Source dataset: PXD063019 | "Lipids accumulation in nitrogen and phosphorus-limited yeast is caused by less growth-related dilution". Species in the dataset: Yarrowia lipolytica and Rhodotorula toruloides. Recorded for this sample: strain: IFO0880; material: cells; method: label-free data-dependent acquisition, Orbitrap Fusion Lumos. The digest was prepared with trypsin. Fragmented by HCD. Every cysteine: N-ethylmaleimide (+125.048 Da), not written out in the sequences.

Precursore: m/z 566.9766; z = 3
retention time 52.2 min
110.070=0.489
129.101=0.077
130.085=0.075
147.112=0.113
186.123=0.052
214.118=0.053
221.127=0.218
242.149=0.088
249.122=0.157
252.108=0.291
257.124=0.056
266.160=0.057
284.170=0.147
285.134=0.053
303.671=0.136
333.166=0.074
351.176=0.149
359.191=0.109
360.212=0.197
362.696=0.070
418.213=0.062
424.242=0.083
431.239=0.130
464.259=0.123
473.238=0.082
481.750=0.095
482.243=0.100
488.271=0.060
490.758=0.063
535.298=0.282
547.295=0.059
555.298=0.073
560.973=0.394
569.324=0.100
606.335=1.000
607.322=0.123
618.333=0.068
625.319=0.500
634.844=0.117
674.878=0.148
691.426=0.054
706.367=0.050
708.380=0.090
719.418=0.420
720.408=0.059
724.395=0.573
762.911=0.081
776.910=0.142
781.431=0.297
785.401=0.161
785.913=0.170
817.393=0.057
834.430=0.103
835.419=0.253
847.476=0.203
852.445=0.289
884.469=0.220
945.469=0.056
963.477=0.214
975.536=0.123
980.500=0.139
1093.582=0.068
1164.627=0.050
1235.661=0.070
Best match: HNVIAALQQVGHFHK
Est. probability: 0.99
Not ruled out: none found
Calculated mass: 1697.9114 Da
Precursor mass error: -2.0 ppm
Backbone bonds with an ion: 13 of 14
Precursor neutral mass: 1697.908 Da
Identified fragments:
imm. H: 110.070
y1-H2O+: 129.101
y1-NH3+: 130.085
y1+: 147.112
int(NV-CO): 186.123
int(NV): 214.118
int(LQ): 242.149
b2+: 252.108
int(QQ): 257.124
y2-H2O+: 266.160
y2+: 284.170
int(HF): 285.134
b6++: 303.671
b3-H2O+: 333.166
b3+: 351.176
b7++: 360.212
y6++: 362.696
y7-NH3++: 418.213
b8++: 424.242
y3+: 431.239
b4+: 464.259
y8-NH3++: 482.243
b9++: 488.271
y8++: 490.758
b5+: 535.298
y9++: 547.295
precursor-H2O+++: 560.973
b6+: 606.335
y11++: 618.333
y5+: 625.319
b12++: 634.844
y12++: 674.878
a7+: 691.426
b13++: 708.380
b7+: 719.418
y6+: 724.395
b14++: 776.910
y14++: 781.431
y7-NH3+: 835.419
b8+: 847.476
y7+: 852.445
y8-NH3+: 963.477
b9+: 975.536
y8+: 980.500
y9+: 1093.582
y10+: 1164.627
y11+: 1235.661